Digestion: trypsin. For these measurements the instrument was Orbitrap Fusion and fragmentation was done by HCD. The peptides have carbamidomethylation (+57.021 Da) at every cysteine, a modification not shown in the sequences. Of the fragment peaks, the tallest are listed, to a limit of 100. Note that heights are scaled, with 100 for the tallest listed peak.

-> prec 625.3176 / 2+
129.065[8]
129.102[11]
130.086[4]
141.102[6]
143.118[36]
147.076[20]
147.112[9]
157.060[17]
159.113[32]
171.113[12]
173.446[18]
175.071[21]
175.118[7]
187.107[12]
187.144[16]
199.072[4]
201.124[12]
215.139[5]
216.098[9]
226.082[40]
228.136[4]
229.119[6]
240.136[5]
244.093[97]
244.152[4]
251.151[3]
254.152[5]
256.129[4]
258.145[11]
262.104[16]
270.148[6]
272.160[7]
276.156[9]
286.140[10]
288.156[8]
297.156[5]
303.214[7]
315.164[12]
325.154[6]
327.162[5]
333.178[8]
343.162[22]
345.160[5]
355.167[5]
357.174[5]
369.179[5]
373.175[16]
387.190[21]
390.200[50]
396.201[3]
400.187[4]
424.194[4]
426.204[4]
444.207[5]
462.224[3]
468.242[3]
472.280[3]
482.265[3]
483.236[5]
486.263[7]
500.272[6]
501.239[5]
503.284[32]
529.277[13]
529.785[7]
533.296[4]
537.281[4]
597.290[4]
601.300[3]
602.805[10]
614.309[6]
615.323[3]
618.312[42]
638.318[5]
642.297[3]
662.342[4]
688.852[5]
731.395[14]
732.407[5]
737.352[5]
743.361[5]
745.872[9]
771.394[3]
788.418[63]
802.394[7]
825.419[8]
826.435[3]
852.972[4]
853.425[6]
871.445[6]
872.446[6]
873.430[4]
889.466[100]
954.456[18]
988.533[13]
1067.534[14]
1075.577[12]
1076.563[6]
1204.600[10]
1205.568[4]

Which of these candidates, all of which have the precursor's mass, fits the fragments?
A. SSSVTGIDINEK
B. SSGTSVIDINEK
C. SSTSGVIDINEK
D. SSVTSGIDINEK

A, sequence SSSVTGIDINEK. The counts of b and y ions that match are 12 for A, 8 for B, 8 for C and 10 for D.

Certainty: secure
Fragment ions: y1 = 147.11, y2 = 276.16, y3 = 390.20, y4 = 503.28, y5 = 618.31, y6 = 731.40, y7 = 788.42, y8 = 889.47, y9 = 988.53, b2 = 175.07, b3 = 262.10, b5 = 462.22, y1-18 = 129.10, y1-17 = 130.09, y2-18 = 258.15, y3-17 = 373.18, y4-17 = 486.26, y7-17 = 771.39, y8-17 = 872.45, y10-18(2+) = 529.28, b2-18 = 157.06, b3-18 = 244.09, b4-18 = 343.16, b5-18 = 444.21, a2 = 147.08, int(SV-28) = 159.11, int(SV) = 187.11, int(VT) = 201.12, int(IN) = 228.14, int(ID) = 229.12, int(SVT-18) = 270.15, int(GID) = 286.14, int(SVT) = 288.16, int(TGID) = 387.19
Looks chimeric with: GITINTAHIEYETEKR (3+), giving b2 = 171.11, y1 = 175.12, b3 = 272.16, y2 = 303.21, y7 = 954.46, y8 = 1067.53, y9 = 1204.60